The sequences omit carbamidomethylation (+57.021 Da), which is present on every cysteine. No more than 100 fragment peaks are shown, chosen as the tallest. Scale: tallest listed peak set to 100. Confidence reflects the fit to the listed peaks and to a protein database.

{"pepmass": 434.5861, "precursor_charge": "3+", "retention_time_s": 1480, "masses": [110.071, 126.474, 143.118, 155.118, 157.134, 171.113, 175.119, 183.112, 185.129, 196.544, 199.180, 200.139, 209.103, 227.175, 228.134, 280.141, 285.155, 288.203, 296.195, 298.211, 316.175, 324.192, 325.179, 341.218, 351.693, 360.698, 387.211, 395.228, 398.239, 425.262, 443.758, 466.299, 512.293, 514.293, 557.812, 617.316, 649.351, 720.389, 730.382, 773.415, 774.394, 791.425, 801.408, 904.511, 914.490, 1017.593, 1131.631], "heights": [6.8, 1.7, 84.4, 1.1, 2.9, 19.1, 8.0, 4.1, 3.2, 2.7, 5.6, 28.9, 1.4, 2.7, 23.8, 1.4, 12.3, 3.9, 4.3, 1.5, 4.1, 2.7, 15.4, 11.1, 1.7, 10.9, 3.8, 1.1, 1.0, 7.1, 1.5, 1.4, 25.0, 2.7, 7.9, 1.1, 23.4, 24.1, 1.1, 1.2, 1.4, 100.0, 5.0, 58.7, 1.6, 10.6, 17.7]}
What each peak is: 110.071 (immonium H) | 143.118 (a2) | 157.134 (internal-IA-CO) | 171.113 (b2) | 175.119 (y1) | 185.129 (internal-IA) | 199.180 (internal-LI-CO) | 200.139 (internal-LN-CO) | 209.103 (internal-AH) | 227.175 (internal-LI) | 228.134 (internal-LN) | 280.141 (internal-AAH) | 285.155 (b3) | 288.203 (y2) | 298.211 (internal-LIA) | 316.175 (y5-H2O++) | 325.179 (y5++) | 341.218 (internal-LNL) | 351.693 (y6-H2O++) | 360.698 (y6++) | 387.211 (y7-H2O++) | 398.239 (b4) | 425.262 (y3) | 443.758 (y8-H2O++) | 512.293 (y4) | 557.812 (y10-NH3++) | 649.351 (y5) | 720.389 (y6) | 773.415 (y7-H2O) | 774.394 (y7-NH3) | 791.425 (y7) | 904.511 (y8) | 1017.593 (y9) | 1131.631 (y10)
ID: GLNLIAAHSHIR (confidence 99%)
Modified residues: none; Chemical formula: C57H96N20O15; Monoisotopic mass: 1300.7364 Da; Backbone bonds with an ion: 10 of 11; Species: Sordaria macrospora; Observed mass: 1300.736 Da; Residues whose order the peaks leave open: G1-L2

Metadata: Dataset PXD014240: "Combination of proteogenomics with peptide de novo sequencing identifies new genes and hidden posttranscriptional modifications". The sample originates from Sordaria macrospora. Digestion protease: trypsin.